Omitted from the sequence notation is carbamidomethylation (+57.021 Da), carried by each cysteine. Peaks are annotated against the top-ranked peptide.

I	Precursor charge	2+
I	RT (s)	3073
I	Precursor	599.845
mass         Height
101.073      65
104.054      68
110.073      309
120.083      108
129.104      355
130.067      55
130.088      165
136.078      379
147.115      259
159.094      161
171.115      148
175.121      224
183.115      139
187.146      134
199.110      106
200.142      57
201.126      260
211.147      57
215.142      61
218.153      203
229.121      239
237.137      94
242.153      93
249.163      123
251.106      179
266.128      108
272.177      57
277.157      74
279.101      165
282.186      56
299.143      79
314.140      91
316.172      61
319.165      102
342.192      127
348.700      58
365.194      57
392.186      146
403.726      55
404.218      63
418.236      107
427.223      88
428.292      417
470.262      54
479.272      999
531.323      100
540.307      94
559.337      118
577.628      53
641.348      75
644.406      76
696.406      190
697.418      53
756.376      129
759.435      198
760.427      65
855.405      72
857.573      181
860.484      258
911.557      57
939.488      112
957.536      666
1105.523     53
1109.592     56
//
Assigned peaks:
- 147.115: y1 +K
- 319.165: y3 +GD
- 418.236: y4 +V
- 531.323: y5 +L
- 644.406: y6 +I
- 759.435: y7 +D
- 860.484: y8 +T
- 957.536: y9 +P
- 479.272: y9(2+)
- 242.153: b3 +AGI
- 129.104: y1-H2O
- 130.088: y1-NH3
- 101.073: a2
- 314.140: internal PTD
- 427.223: internal IPTD
- 540.307: internal PTDIL
Top hit: AGIPTDILVGDK
ID confidence: almost certain
Lower-ranked matches: none close
Modifications: none
Formula: C53H91N13O18
Calculated mass: 1197.6605 Da
Cleavages seen: 8 of 11
Taxon: Carnobacterium maltaromaticum
Precursor neutral mass: 1197.675 Da
Residues whose order the peaks leave open: A1-I3, G10-D11
Apparently also in the isolation window: IDYIVHQMAM[Oxidation]AGLDQHMPLAK/4 at m/z 600.31, with y2 218.153, b2 229.121, b3 392.186, y4 428.292, y5 559.337, y8 939.488, y10 1109.592

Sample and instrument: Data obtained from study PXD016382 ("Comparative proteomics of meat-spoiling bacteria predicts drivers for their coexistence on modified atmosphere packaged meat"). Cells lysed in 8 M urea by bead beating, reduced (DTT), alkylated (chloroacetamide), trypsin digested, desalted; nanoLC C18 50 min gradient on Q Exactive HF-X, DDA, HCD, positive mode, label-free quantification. enzyme=trypsin. The peptide ions were fragmented by HCD; the mass spectrometer was Q Exactive HF-X.